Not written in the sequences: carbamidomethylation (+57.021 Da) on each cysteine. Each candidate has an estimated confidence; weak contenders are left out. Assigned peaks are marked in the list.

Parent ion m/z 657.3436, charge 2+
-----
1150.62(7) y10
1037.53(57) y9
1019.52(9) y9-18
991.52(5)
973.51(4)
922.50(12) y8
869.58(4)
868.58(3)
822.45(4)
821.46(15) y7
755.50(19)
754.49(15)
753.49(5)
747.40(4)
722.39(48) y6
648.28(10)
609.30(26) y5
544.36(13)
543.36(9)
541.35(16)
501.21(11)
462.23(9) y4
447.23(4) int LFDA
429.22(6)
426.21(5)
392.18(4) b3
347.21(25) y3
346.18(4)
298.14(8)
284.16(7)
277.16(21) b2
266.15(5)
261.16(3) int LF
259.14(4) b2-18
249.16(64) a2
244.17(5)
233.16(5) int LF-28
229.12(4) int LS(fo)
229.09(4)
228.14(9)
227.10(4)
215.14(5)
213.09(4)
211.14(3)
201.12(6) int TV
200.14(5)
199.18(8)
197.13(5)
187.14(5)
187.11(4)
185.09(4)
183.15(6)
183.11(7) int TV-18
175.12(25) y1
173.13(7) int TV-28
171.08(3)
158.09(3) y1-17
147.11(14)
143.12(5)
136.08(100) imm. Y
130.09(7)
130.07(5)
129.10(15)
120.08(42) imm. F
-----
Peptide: YLS(fo)TVLFDATR, 90%
Modifications: formylation on S3 | Formula: C60H92N14O19 | Backbone bonds with an ion: 9 of 10

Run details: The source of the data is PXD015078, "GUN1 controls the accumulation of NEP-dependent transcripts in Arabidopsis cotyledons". Sample organism: Arabidopsis thaliana. Sample details: strain: Col-0; genotype: wild type; material: seedlings (cotyledons); treatment: none (no lincomycin); time: 6 days after sowing; extract: soluble protein fraction. The protease used was trypsin. Acquisition was done on Q Exactive.